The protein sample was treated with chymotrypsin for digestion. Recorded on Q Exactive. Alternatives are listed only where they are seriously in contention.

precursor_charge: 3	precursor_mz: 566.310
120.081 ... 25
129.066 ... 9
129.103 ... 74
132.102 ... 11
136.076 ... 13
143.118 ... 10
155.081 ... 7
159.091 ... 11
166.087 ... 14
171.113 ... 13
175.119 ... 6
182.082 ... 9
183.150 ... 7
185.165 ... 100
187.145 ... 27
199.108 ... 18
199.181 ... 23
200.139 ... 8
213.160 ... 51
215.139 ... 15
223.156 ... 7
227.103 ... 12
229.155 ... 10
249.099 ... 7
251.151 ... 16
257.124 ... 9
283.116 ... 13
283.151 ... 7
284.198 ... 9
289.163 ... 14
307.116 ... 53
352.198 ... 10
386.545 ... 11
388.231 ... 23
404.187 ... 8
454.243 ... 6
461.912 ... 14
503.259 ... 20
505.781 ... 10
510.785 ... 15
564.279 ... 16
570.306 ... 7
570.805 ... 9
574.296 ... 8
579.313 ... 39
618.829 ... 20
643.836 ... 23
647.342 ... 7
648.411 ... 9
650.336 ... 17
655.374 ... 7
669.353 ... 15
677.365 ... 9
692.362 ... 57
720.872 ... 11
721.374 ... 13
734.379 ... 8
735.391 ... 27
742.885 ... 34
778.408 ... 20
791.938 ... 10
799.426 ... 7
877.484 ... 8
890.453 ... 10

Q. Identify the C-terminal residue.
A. F (phenylalanine).

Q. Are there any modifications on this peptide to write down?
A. The answer is no.

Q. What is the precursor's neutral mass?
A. From (m/z − 1.00728) × 3 we get 1695.908 Da.

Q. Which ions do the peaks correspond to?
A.
166.087 → y1 +F
454.243 → y8²⁺
510.785 → y9²⁺ +L
579.313 → y10²⁺ +H
643.836 → y11²⁺ +E
692.362 → y12²⁺ +P
461.912 → y12³⁺
742.885 → y13²⁺ +T
799.426 → y14²⁺ +I
213.160 → b2 +VI
677.365 → b6
877.484 → b8 +LS
890.453 → y8-NH3
570.306 → y10-H2O²⁺
570.805 → y10-NH3²⁺
734.379 → y13-NH3²⁺
185.165 → a2
564.279 → internal PEHLS
120.081 → imm. F

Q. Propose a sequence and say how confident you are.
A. VITPEHLSGDRAVRF (99%)